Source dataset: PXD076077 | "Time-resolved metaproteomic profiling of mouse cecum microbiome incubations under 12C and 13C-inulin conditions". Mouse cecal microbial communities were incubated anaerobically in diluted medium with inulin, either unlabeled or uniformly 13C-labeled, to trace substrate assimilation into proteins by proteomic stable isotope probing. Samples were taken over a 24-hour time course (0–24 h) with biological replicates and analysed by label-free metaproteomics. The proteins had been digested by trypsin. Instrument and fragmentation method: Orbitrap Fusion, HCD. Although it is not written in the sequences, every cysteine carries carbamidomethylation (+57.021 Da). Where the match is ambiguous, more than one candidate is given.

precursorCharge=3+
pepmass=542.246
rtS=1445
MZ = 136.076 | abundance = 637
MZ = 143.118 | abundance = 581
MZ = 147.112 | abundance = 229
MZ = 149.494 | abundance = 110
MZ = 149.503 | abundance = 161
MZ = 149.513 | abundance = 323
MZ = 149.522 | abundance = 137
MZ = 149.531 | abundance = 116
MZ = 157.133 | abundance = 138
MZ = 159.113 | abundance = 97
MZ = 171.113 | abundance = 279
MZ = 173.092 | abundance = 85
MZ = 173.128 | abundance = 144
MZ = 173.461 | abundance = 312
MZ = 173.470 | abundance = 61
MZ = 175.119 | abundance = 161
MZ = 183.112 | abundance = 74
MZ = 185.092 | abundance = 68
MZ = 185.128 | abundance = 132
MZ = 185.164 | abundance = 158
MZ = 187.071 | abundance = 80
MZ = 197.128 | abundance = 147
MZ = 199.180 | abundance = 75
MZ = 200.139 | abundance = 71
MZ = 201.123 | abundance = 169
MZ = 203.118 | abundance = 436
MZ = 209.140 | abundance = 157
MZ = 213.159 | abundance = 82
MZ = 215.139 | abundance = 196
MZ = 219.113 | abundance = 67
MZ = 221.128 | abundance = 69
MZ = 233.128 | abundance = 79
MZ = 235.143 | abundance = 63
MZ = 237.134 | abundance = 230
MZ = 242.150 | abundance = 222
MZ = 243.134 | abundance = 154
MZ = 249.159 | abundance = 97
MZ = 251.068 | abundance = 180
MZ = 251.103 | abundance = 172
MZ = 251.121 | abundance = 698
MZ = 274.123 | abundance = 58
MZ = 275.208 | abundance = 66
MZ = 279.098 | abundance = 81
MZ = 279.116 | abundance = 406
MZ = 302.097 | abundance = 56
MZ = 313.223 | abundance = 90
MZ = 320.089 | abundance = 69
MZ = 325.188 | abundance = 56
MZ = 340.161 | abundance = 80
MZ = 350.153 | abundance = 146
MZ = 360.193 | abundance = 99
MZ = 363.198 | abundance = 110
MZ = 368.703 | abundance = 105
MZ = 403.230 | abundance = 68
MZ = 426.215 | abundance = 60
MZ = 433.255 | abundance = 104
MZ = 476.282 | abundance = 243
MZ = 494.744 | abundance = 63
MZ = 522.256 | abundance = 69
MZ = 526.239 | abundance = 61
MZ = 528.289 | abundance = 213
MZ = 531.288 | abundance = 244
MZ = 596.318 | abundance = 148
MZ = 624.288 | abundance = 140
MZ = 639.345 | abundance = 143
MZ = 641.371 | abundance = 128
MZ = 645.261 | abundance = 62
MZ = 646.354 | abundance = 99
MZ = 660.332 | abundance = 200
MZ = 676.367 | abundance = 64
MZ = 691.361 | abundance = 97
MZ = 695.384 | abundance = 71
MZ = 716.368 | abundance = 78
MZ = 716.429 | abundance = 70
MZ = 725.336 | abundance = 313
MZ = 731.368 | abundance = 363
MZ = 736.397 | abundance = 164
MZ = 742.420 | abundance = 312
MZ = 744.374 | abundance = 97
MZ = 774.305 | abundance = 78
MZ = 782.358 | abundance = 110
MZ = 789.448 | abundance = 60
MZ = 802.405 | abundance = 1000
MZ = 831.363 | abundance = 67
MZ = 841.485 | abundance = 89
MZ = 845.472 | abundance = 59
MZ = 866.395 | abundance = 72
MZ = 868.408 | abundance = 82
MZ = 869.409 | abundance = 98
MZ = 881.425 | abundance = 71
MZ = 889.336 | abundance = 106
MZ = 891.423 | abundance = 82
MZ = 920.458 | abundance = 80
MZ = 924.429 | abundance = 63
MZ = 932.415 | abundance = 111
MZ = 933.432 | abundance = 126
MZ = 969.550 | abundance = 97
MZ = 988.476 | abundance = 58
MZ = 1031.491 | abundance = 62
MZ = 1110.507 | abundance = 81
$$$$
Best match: GHETYGEDPYLTSR
ID confidence: fairly confident, 90%
Other contenders: n/a
Modifications: none
Share of listed intensity explained: 13%
Bond coverage: 7 of 13
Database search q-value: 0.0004
Observed mass: 1623.716 Da
Order not shown by the fragments: G1-G6, T12-S13
Ion assignments:
ion	m/z
y1 +R	175.119
y3 +TS	363.198
y4 +L	476.282
y5 +Y	639.345
y6 +P	736.397
y6++	368.703
y7++ +D	426.215
b6	645.261
b7 +E	774.305
b8 +D	889.336
y6-NH3++	360.193
immonium Y	136.076